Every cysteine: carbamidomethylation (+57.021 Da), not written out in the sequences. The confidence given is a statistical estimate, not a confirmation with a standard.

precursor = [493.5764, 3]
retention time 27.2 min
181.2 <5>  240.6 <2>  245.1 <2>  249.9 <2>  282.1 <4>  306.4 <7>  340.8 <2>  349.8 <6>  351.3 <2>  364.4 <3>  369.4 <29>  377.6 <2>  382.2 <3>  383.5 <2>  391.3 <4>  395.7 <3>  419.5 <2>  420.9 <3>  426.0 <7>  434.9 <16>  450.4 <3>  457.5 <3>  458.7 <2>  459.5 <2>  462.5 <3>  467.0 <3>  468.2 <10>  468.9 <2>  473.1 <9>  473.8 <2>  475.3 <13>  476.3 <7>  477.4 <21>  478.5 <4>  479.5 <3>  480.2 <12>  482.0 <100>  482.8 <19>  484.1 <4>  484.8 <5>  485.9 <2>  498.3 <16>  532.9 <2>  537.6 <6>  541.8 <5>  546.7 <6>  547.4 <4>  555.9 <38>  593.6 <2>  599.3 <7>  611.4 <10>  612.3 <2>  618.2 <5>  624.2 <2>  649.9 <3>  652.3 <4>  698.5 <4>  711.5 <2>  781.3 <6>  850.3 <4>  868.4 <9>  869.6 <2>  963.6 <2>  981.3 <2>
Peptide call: AHQVTDESLESTR[Label:13C(6)] - 0.99
Mass error: -2.1 ppm
Bond coverage: 7 of 12
Source protein: Synaptosomal-associated protein 23 (Snap23, O09044)
Position in protein: 13-25
Organism: Mus musculus
Neutral mass: 1477.707 Da
Order taken from the database: A1-D6
Annotated peaks: 282.1: y2; 349.8: y6 2+; 369.4: y3; 391.3: b7 2+; 434.9: b8 2+; 480.2: y4-H2O; 498.3: y4; 555.9: b10 2+; 599.3: b11 2+; 611.4: y5; 612.3: y5 M+1; 649.9: b12 2+; 652.3: b6; 698.5: y6; 781.3: b7; 868.4: b8; 869.6: b8 M+1

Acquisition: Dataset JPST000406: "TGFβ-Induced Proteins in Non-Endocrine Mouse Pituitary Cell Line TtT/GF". The sample analysed here came from Mus musculus. Conditions of this sample: strain: TtT/GF; material: cultured cells; silac mix: vehicle (light) and TGFβ (heavy); fraction: fraction 5. For digestion, trypsin was used. Mass spectrometer used: LTQ Orbitrap. Fragment m/z values are accurate only to about 0.5.